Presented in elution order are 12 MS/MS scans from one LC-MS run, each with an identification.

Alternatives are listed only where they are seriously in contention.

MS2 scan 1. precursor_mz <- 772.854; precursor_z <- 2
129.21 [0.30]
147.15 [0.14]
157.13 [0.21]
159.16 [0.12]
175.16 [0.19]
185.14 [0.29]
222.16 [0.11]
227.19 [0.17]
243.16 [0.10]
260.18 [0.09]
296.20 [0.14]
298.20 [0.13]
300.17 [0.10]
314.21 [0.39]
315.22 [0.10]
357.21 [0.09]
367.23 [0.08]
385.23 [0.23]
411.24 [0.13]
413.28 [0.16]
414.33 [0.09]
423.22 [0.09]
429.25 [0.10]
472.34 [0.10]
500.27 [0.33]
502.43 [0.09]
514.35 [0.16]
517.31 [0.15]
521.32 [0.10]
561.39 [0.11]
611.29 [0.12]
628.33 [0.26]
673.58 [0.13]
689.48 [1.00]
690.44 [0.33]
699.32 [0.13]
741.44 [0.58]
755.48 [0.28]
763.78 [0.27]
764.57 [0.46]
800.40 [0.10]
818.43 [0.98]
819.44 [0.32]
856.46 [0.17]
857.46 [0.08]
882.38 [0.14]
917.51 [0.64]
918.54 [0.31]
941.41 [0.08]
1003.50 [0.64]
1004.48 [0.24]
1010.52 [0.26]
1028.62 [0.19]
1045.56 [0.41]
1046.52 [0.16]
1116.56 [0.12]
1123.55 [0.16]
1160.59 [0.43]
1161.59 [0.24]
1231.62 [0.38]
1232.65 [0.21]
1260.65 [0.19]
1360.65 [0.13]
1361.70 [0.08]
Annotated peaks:
* 157.13 = a2+ or y1-H2O+
* 175.16 = y1+
* 185.14 = b2+
* 296.20 = b3-H2O+
* 314.21 = b3+
* 357.21 = a4+
* 367.23 = b4-H2O+
* 385.23 = b4+
* 472.34 = a5+
* 500.27 = b5+
* 521.32 = y5+
* 611.29 = b6-NH3+
* 628.33 = b6+
* 689.48 = y7+
* 690.44 = y7+ iso1
* 763.78 = precursor-H2O++
* 800.40 = y8-H2O+
* 818.43 = y8+
* 819.44 = y8+ iso1
* 856.46 = b8+
* 857.46 = b8+ iso1
* 917.51 = y9+
* 918.54 = y9+ iso1
* 1045.56 = y10+
* 1046.52 = y10+ iso1
* 1160.59 = y11+
* 1161.59 = y11+ iso1
* 1231.62 = y12+
* 1232.65 = y12+ iso1
* 1360.65 = y13+
* 1361.70 = y13+ iso1
Possible peptides:
- SPEADQVEPACGVSR (near certain, 99%)
Formula: C62H101N19O25S
Observed mass: 1543.693 Da
Stretches of unproven order: S1-P2, P9-A10, C11-S14

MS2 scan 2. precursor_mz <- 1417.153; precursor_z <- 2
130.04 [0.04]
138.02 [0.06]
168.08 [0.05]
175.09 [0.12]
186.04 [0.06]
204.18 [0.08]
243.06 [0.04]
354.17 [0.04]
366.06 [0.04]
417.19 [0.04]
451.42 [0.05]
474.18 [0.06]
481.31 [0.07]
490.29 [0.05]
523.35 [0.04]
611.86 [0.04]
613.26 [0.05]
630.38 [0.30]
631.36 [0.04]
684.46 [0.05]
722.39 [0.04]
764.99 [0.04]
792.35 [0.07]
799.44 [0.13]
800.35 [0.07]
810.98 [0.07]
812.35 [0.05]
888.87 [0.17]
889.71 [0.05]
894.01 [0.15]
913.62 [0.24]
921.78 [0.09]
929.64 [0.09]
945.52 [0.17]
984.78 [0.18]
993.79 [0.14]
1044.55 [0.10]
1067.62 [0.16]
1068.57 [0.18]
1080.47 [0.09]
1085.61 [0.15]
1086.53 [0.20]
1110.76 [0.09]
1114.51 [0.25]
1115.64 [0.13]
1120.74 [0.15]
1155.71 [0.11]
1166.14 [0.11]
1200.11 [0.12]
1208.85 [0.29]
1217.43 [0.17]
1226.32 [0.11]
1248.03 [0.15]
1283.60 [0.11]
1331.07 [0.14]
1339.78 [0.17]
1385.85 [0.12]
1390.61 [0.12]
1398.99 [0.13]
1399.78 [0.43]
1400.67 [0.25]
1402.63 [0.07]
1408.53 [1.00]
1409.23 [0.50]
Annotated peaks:
* 175.09 = y1+
* 417.19 = y3+
* 613.26 = y5-NH3+
* 630.38 = y5+
* 631.36 = y5+ iso1
* 684.46 = b5+
* 799.44 = b6+
* 800.35 = b6+ iso1
* 1067.62 = y10-H2O+
* 1068.57 = y10-NH3+
* 1085.61 = y10+
* 1086.53 = a9+
* 1114.51 = b9+
* 1115.64 = b9+ iso1
* 1402.63 = y13+
* 1408.53 = precursor-H2O++
Possible peptides:
- FHDKRDAEDAMDAMDGAVLDGRELR (very likely, 90%)
Formula: C116H185N37O42S2
Observed mass: 2832.291 Da
Stretches of unproven order: F1-R5, A7-D9, A10-D12, A13-D15, G16-D20, G21-R22, E23-L24

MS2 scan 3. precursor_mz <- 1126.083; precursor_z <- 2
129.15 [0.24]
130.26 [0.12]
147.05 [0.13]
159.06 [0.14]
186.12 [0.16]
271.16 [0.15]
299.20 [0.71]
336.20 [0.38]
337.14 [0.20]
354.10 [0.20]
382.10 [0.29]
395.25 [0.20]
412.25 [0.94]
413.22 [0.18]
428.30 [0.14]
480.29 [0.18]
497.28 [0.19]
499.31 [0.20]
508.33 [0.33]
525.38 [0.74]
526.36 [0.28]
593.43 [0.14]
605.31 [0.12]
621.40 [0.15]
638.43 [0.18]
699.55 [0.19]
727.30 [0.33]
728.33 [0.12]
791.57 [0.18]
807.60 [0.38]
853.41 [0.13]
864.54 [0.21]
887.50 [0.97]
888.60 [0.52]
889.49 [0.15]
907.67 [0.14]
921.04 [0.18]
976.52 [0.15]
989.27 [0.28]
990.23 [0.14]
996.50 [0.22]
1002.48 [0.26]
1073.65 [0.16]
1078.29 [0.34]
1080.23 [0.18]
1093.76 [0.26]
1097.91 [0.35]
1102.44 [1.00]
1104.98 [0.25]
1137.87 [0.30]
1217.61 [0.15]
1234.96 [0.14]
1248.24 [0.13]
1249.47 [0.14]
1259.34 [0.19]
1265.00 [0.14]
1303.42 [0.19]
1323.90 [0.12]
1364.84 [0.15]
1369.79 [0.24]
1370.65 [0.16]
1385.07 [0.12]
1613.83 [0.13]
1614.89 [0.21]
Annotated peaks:
* 129.15 = y1-H2O+
* 147.05 = y1+
* 186.12 = b2+
* 271.16 = a3+
* 299.20 = b3+
* 395.25 = b4-NH3+
* 412.25 = b4+
* 413.22 = b4+ iso1
* 497.28 = a5+
* 508.33 = b5-NH3+
* 525.38 = b5+
* 526.36 = b5+ iso1
* 621.40 = b6-NH3+
* 638.43 = b6+
* 807.60 = y14++
* 864.54 = b8+
* 887.50 = y8+
* 888.60 = y8+ iso1
* 976.52 = b9-NH3+
* 1002.48 = y9+
* 1364.84 = b12+
* 1613.83 = y14+
Possible peptides:
- NALLLLPEEQQDPKQENGSK (very likely, 90%)
Formula: C96H159N27O35
Observed mass: 2250.151 Da
Stretches of unproven order: N1-A2, P7-E8, E9-Q11, P13-S19

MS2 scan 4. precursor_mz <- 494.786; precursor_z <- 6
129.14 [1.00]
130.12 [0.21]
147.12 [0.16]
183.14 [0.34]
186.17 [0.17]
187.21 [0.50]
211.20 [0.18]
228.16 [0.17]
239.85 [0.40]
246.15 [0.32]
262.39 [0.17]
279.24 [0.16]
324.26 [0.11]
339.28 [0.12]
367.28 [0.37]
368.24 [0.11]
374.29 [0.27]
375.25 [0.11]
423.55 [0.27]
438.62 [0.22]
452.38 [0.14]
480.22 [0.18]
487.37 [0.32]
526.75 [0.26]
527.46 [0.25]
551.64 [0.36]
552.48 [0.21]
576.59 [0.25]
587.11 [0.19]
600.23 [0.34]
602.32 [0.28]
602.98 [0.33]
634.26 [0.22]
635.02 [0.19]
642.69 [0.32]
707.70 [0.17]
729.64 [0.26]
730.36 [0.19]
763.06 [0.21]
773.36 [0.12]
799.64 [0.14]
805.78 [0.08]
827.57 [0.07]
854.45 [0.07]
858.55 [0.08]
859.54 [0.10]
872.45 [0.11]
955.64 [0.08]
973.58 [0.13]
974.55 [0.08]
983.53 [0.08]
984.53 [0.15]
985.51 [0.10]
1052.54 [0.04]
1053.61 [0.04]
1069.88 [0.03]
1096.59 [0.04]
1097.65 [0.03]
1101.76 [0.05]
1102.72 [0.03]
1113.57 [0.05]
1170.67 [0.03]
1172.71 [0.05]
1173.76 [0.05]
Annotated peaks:
* 129.14 = y1-H2O+
* 147.12 = y1+
* 211.20 = b2-NH3+
* 228.16 = b2+
* 246.15 = y2+
* 374.29 = y3+
* 487.37 = y4+
* 551.64 = y9++ or b5+
* 587.11 = y10++
* 600.23 = y5+
* 707.70 = y12++
* 729.64 = y6+ or y18+++
* 827.57 = y14-H2O++
* 858.55 = y7+
* 955.64 = y8-H2O+ or y24+++
* 973.58 = y8+
* 974.55 = y8+ iso1
* 1053.61 = b18++
* 1101.76 = y9+
* 1102.72 = y9+ iso1
* 1172.71 = y10+
Possible peptides:
- VKPLLQVTRQEEELQAKDEELLKVK (near certain, 99%)
Formula: C131H227N35O42
Observed mass: 2962.672 Da
Stretches of unproven order: V1-K2, P3-E13, L14-Q15

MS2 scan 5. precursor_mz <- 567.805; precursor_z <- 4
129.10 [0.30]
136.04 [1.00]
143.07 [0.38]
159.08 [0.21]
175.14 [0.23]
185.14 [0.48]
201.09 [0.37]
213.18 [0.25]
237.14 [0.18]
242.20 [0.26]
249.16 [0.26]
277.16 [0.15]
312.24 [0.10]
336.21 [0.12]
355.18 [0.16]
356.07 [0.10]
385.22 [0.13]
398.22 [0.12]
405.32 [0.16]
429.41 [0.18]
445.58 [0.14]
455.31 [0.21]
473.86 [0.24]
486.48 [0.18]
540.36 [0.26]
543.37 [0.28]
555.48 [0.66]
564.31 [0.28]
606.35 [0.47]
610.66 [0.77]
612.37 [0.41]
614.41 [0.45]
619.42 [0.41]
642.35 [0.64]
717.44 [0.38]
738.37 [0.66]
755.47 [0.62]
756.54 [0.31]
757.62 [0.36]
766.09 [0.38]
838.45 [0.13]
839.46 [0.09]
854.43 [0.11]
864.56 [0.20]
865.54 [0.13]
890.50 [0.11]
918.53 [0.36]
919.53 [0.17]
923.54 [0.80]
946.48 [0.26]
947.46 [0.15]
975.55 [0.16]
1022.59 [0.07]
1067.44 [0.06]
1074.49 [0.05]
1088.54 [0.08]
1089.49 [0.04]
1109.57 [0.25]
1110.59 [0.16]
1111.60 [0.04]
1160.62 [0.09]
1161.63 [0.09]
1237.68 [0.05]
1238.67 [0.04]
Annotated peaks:
* 136.04 = imm. Y
* 175.14 = y1+
* 355.18 = b3-H2O+
* 398.22 = y3-H2O+
* 473.86 = y8++
* 543.37 = b5+
* 555.48 = y9++
* 614.41 = a6+
* 619.42 = y10++
* 642.35 = b6+
* 755.47 = b7+
* 756.54 = b7+ iso1
* 757.62 = y12++
* 890.50 = a8+
* 918.53 = b8+
* 919.53 = b8+ iso1
* 946.48 = y8+
* 947.46 = y8+ iso1
* 1109.57 = y9+
* 1110.59 = y9+ iso1
* 1237.68 = y10+
* 1238.67 = y10+ iso1
Possible peptides:
- ERSLGVLYLQYGDETKQLR (near certain, 99%)
Formula: C100H162N28O32
Observed mass: 2267.191 Da
Stretches of unproven order: E1-G5, G12-L18

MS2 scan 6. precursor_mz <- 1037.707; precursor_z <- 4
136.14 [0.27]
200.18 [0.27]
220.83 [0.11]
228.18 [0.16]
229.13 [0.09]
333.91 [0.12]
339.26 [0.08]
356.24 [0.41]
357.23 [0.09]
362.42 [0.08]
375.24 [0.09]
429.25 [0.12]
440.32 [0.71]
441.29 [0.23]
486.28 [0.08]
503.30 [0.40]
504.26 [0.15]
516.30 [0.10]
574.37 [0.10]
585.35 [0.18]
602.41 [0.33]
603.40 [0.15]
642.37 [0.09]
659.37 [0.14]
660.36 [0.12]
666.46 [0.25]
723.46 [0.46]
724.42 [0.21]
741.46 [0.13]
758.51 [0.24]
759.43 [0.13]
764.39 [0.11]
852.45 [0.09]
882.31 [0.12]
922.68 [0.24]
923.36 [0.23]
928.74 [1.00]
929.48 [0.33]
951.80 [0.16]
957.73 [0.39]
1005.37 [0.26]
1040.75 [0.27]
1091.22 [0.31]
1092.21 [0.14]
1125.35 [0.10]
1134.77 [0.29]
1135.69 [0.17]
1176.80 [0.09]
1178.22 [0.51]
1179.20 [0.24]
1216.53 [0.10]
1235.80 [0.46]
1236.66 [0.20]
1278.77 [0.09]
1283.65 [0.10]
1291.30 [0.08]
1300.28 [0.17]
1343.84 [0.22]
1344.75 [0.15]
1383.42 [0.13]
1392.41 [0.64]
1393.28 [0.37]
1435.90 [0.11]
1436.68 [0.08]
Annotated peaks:
* 136.14 = imm. Y
* 200.18 = a2+
* 220.83 = y4++
* 228.18 = b2+
* 333.91 = y6++
* 339.26 = b3-NH3+
* 356.24 = b3+
* 357.23 = b3+ iso1
* 362.42 = y7++
* 440.32 = y4+
* 441.29 = y4+ iso1
* 486.28 = b4-NH3+
* 503.30 = b4+
* 504.26 = b4+ iso1
* 574.37 = a5+
* 585.35 = b5-NH3+
* 602.41 = b5+
* 603.40 = b5+ iso1
* 642.37 = b6-NH3+ or y12++
* 659.37 = b6+
* 666.46 = y6+
* 723.46 = y7+
* 724.42 = y7+ iso1
* 741.46 = b7-NH3+
* 758.51 = b7+
* 759.43 = b7+ iso1
* 852.45 = y8+
* 928.74 = y26+++
* 929.48 = b9+
* 957.73 = y27+++
* 1040.75 = y19++
* 1091.22 = y20++
* 1134.77 = y21++
* 1178.22 = y22++
* 1235.80 = y23++ or b24++
* 1278.77 = b12+
* 1283.65 = y12+
* 1291.30 = b25-H2O++ or y24-H2O++
* 1300.28 = y24++ or b25++
* 1343.84 = y25++
* 1392.41 = y26++
* 1435.90 = y27++
Possible peptides:
- NLQFVGVNGGYESPSEDSSTAENSEHESTENEGPEPPAR (near certain, 99%)
Formula: C171H255N49O72
Observed mass: 4146.799 Da
Stretches of unproven order: N1-L2, N8-G9, G10-E12, S15-D17, A21-E27, S28-N31, P34-E35, P36-R39

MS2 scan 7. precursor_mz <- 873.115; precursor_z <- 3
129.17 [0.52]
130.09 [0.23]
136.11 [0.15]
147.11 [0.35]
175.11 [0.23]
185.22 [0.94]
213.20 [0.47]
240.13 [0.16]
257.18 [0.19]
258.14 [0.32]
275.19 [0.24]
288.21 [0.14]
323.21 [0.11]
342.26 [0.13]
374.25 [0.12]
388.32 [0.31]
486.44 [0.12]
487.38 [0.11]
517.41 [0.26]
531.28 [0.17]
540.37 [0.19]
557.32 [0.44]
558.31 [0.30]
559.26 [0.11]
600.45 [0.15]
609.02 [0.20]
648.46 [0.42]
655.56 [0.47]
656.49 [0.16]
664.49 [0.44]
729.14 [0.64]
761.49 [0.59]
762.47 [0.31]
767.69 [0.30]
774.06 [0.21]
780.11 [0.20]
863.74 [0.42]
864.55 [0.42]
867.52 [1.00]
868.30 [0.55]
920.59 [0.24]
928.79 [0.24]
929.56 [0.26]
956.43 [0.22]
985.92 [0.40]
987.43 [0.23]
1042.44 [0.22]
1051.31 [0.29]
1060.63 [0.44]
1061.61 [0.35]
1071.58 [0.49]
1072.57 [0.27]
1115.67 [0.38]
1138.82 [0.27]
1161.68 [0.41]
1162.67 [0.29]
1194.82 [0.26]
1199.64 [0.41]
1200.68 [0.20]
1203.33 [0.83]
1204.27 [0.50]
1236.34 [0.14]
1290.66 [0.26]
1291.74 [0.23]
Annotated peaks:
* 129.17 = y1-H2O+
* 147.11 = y1+
* 185.22 = a2+
* 213.20 = b2+
* 257.18 = y2-H2O+
* 275.19 = y2+
* 342.26 = b3+
* 388.32 = y3+
* 486.44 = b12+++
* 517.41 = y4+
* 540.37 = b5-NH3+
* 557.32 = b5+
* 600.45 = b10++
* 648.46 = y5+
* 655.56 = b11-H2O++
* 664.49 = b11++
* 729.14 = b12++
* 761.49 = y6+
* 762.47 = y6+ iso1
* 774.06 = y12++
* 867.52 = precursor-H2O+++
* 956.43 = b8+
* 985.92 = b16++
* 1051.31 = b17++
* 1060.63 = y8+
* 1061.61 = y8+ iso1
* 1071.58 = b9+
* 1072.57 = b9+ iso1
* 1115.67 = b18++
* 1138.82 = y18++
* 1161.68 = y9+
* 1162.67 = y9+ iso1
* 1199.64 = b10+
* 1200.68 = b10+ iso1
* 1203.33 = y19++
* 1236.34 = b20++
* 1290.66 = y10+
* 1291.74 = y10+ iso1
Possible peptides:
- VIETNRENDKQETWLLMELQK (near certain, 99%)
Formula: C113H185N31O38S
Observed mass: 2616.323 Da
Stretches of unproven order: V1-I2, T4-N5, R6-N8, W14-L15

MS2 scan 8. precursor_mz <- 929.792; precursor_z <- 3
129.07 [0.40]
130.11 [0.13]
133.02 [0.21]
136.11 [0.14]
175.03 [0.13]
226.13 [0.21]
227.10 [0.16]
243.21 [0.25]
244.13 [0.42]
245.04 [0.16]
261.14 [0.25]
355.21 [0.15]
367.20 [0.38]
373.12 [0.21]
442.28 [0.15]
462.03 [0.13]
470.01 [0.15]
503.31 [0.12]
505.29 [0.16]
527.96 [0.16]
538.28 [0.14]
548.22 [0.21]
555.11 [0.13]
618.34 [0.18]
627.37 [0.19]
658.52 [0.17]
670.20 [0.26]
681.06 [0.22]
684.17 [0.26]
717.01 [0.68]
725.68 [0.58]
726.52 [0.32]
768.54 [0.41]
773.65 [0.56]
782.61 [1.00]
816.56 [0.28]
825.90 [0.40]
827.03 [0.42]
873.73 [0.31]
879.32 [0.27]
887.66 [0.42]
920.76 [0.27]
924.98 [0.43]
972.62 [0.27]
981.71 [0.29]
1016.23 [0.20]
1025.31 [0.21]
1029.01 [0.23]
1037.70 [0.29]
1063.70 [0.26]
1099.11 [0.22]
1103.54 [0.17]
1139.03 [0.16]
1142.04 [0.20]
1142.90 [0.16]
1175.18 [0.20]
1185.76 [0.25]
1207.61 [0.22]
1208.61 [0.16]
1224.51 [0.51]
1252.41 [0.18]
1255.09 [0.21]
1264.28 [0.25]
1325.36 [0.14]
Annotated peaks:
* 133.02 = y1+
* 243.21 = y2-H2O+
* 261.14 = y2+
* 373.12 = y3-NH3+
* 505.29 = y4+
* 618.34 = b11++
* 717.01 = b13-H2O++
* 725.68 = b13++ or b6+
* 773.65 = b14-H2O++
* 782.61 = b14++
* 887.66 = b16++
* 972.62 = b18-H2O++
* 981.71 = b18++
* 1016.23 = b19-H2O++
* 1025.31 = b19++
* 1037.70 = b9+
* 1142.04 = b21++
* 1207.61 = y11-NH3+ or a11+
* 1224.51 = y11+
* 1264.28 = b23++
Possible peptides:
- KFQLAHPQSPTQSLPLSTSSFDEQN (very likely, 90%)
Formula: C122H187N33O42
Observed mass: 2786.354 Da
Stretches of unproven order: K1-S9, P10-T11, Q12-L14, P15-L16, S17-T18, S20-F21, D22-E23

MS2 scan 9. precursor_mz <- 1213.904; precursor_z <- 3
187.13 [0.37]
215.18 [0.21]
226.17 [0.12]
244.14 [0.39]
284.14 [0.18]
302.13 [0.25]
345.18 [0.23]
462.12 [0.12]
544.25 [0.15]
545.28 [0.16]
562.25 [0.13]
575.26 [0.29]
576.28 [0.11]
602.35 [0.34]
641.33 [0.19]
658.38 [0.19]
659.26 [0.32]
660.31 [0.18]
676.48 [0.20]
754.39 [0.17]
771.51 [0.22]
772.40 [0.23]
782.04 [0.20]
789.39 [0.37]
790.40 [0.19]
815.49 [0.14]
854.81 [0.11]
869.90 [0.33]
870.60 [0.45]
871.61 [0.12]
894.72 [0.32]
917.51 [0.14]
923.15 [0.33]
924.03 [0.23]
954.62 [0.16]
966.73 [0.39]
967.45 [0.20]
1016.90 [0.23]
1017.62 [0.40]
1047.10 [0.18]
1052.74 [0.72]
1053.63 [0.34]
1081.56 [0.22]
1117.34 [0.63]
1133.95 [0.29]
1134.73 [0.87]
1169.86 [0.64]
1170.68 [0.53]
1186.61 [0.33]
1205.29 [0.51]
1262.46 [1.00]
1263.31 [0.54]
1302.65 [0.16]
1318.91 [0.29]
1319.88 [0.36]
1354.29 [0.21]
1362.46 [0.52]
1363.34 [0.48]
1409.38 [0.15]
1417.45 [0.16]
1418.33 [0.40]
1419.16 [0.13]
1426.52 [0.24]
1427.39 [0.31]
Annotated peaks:
* 187.13 = a2+
* 215.18 = b2+
* 226.17 = y2-H2O+
* 244.14 = y2+
* 284.14 = b3-H2O+
* 302.13 = b3+
* 345.18 = y3+
* 544.25 = b5-H2O+
* 545.28 = y5+
* 562.25 = b5+
* 602.35 = y6+
* 658.38 = b6-H2O+
* 676.48 = b6+
* 771.51 = b7-H2O+ or y14-H2O++
* 772.40 = b7-NH3+
* 789.39 = b7+
* 790.40 = b7+ iso1
* 815.49 = y8+
* 894.72 = y16++
* 917.51 = b8+
* 923.15 = y17++
* 966.73 = y18++
* 1016.90 = y19++
* 1052.74 = y20++
* 1081.56 = y10+
* 1117.34 = b10+
* 1133.95 = y21++
* 1169.86 = y22++
* 1205.29 = y23++
* 1262.46 = y24++
* 1302.65 = b12+
* 1318.91 = y25++
* 1362.46 = y26++
* 1426.52 = y27++
Possible peptides:
- TLSMENIQSLNAAYATSGPMYLSDHENVGAETPK (near certain, 99%)
Formula: C155H243N41O56S2
Observed mass: 3638.690 Da
Stretches of unproven order: T1-L2, M4-E5, P19-D24, H25-E26, N27-V28, A30-E31, P33-K34

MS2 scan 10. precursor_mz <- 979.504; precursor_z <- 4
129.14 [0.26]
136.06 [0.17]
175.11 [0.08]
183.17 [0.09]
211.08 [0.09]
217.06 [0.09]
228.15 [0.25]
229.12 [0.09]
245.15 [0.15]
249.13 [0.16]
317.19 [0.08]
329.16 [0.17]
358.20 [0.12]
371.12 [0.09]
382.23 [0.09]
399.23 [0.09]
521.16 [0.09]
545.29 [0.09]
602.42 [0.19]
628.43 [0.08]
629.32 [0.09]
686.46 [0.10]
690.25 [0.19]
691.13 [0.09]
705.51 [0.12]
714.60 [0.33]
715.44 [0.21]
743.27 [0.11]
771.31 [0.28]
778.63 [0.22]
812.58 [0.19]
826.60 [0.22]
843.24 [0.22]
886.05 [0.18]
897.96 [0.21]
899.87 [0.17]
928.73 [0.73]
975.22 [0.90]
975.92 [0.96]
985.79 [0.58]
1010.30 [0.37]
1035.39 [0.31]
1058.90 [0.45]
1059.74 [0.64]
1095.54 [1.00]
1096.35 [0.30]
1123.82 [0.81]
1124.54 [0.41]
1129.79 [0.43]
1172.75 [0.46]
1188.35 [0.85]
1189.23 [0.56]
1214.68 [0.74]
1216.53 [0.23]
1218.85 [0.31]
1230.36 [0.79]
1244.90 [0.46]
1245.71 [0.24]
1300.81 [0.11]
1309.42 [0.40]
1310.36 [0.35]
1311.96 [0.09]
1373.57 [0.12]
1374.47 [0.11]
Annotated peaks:
* 175.11 = y1+
* 211.08 = b2-NH3+
* 228.15 = b2+
* 317.19 = y3+
* 329.16 = b3+
* 382.23 = b4-H2O+
* 545.29 = y5+
* 602.42 = y6+
* 686.46 = y13++
* 714.60 = b13++
* 771.31 = b14++
* 778.63 = y15++
* 899.87 = b16++ or y17++
* 975.22 = precursor-H2O++++
* 985.79 = y19++
* 1058.90 = y20++
* 1059.74 = b19++
* 1123.82 = y21++
* 1124.54 = b31+++
* 1129.79 = y31+++
* 1172.75 = y32+++
* 1188.35 = y22++
* 1216.53 = b22++
* 1230.36 = y34+++
* 1244.90 = y23++
* 1309.42 = y24++
* 1373.57 = y25++
Possible peptides:
- LNTAEDAKDVIKEIEEFDGLEALRLEGNTVGVEAAR (near certain, 99%)
Formula: C168H276N46O61
Observed mass: 3913.987 Da
Stretches of unproven order: L1-N2, D6-I11, D18-G19, L20-E21, R24-V30, V32-E33

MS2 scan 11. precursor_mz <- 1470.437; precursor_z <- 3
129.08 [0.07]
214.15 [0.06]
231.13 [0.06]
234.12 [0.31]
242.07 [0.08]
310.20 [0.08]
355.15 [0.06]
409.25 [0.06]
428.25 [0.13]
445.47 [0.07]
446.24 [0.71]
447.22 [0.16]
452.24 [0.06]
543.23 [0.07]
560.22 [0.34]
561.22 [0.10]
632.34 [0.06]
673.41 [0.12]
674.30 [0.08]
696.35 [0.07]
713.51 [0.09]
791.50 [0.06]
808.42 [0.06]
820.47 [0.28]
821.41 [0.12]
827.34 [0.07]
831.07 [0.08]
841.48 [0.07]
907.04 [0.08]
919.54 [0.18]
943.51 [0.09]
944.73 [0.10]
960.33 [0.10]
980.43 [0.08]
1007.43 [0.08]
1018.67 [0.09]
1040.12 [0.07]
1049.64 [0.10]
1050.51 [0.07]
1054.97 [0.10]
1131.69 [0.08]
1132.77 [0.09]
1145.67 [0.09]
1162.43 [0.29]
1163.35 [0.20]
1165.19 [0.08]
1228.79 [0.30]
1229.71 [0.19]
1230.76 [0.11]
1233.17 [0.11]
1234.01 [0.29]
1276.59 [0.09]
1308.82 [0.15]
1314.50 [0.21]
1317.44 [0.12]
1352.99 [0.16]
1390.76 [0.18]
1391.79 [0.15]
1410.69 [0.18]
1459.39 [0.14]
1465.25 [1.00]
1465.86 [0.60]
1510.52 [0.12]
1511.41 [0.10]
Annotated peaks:
* 129.08 = y1-H2O+
* 214.15 = a2+
* 234.12 = y2+
* 242.07 = b2+
* 355.15 = b3+
* 428.25 = y4-H2O+
* 446.24 = y4+
* 447.22 = y4+ iso1
* 452.24 = b4-H2O+
* 543.23 = y5-NH3+
* 560.22 = y5+
* 561.22 = y5+ iso1
* 673.41 = y6+
* 713.51 = b6+
* 820.47 = y7+
* 821.41 = y7+ iso1
* 841.48 = b7+
* 919.54 = y8+
* 1018.67 = y9+
* 1049.64 = b9+
* 1050.51 = b9+ iso1
* 1131.69 = y10+
* 1145.67 = b10-NH3+
* 1162.43 = y19++
* 1228.79 = y11+
* 1229.71 = y11+ iso1
* 1233.17 = y32+++
* 1317.44 = b23++
* 1352.99 = b24++ or y23-H2O++
* 1390.76 = b12+
* 1391.79 = y12+
* 1410.69 = y24++
* 1510.52 = y26++
Possible peptides:
- QIIDQDKHALLDVTPNAVDRLNYAQWYPIVVFLNPDSK (near certain, 99%)
Formula: C202H310N52O59
Observed mass: 4408.289 Da
Stretches of unproven order: Q1-I2, D4-D6, H8-A9, L10-D12, V13-T14, P15-D19, R20-Y23, A24-W26, P35-D36, S37-K38

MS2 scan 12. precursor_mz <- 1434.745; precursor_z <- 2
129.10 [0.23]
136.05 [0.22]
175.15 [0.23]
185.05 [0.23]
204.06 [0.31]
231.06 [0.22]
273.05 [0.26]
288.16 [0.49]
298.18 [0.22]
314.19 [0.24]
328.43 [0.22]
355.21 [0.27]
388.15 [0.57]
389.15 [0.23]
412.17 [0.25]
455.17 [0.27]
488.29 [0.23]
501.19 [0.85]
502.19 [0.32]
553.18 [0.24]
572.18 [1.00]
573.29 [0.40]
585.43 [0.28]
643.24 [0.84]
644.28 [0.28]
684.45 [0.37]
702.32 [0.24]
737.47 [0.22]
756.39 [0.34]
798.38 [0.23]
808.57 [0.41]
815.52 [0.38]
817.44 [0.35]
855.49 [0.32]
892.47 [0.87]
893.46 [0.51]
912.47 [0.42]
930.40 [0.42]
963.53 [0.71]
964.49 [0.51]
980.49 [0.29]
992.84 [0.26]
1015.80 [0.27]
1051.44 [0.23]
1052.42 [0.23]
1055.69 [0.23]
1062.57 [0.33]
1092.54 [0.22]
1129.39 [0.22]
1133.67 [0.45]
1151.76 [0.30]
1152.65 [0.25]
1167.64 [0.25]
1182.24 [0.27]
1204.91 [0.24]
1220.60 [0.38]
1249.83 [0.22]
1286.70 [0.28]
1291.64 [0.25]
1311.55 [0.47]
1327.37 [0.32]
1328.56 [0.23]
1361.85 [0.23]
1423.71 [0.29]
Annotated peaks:
* 136.05 = imm. Y
* 175.15 = y1+
* 288.16 = y2+
* 314.19 = b3+
* 892.47 = y8+
* 893.46 = y8+ iso1
* 963.53 = y9+
* 964.49 = y9+ iso1
* 1062.57 = y10+
* 1133.67 = y11+
* 1204.91 = y24++
* 1220.60 = y12+
* 1291.64 = y13+
Possible peptides:
- LISFSPTVNTSVSIMASAVAPTYAGDLR (very likely, 90%)
Formula: C127H206N32O41S
Observed mass: 2867.475 Da
Stretches of unproven order: L1-S3, S5-M15, P21-D26

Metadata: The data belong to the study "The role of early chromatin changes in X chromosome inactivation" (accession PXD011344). Sample from Mus musculus. Nuclear extracts, anti-FLAG M2 magnetic bead IP, on-bead trypsin/LysC digestion, C18 StageTip desalting; nano-LC on 50 cm C18 column, 100 min gradient, Orbitrap Fusion with HCD fragmentation and ion trap MS2; label-free quantification. Sample details: strain: TX1072 female embryonic stem cell line or derived clone; material: embryonic stem cell nuclear extract; extract: anti-FLAG immunoprecipitation, on-bead digest. Peptides were generated by digestion with trypsin. Peptides were fragmented with HCD and the spectra were recorded on Orbitrap Fusion. Low-resolution MS/MS; allow 0.5 m/z on fragment masses.